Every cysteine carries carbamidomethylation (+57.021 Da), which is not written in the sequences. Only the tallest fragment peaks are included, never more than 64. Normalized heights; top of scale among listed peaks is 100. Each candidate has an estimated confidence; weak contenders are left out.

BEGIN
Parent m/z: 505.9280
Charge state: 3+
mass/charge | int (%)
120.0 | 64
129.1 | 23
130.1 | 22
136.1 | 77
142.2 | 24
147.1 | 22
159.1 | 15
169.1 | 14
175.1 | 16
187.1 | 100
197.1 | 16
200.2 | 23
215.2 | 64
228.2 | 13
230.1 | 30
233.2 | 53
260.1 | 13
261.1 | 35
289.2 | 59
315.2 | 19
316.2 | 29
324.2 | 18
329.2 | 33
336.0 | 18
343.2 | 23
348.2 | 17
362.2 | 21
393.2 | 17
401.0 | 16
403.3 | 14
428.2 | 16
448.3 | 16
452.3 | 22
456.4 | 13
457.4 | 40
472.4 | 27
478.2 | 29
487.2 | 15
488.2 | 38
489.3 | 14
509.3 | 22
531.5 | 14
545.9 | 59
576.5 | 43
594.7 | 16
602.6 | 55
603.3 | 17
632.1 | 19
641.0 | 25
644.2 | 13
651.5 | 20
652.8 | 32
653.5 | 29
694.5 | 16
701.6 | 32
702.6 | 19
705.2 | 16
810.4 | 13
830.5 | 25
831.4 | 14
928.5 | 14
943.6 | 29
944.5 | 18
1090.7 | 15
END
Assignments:
147.1 → y1 +K
260.1 → y2 +L
928.5 → y7
348.2 → y8^3+ +L
594.7 → y9^2+ +F
651.5 → y10^2+ +L
701.6 → y11^2+ +T
215.2 → b2 +IT
129.1 → y1-18
329.2 → y3-98
602.6 → y10-98^2+
197.1 → b2-18
187.1 → a2
472.4 → y8-98^2+ or b8-18^2+
120.0 → immonium F
Shortlist:
#1 ITLFLEEDKS[+79.9663]LK (confident)
PTMs: phosphorylation on S10 | Elemental formula: C66H111N14O24P | Calculated monoisotopic mass: 1514.7633 Da | Precursor error: -0.8 ppm | Share of listed intensity explained: 30% | Source protein: Anillin (ANLN, Q9NQW6) | Organism: Homo sapiens | Precursor neutral mass: 1514.762 Da | Order not fixed by the main ion series: E6-S10

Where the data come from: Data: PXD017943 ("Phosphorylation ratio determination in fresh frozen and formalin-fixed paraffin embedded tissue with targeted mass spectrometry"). The sample under study is from Homo sapiens. Conditions of this sample: material: fresh frozen brain tissue; clinical group: normal brain. Measured on Orbitrap Fusion Lumos. Fragments were measured at unit resolution, so match them within 0.5 m/z.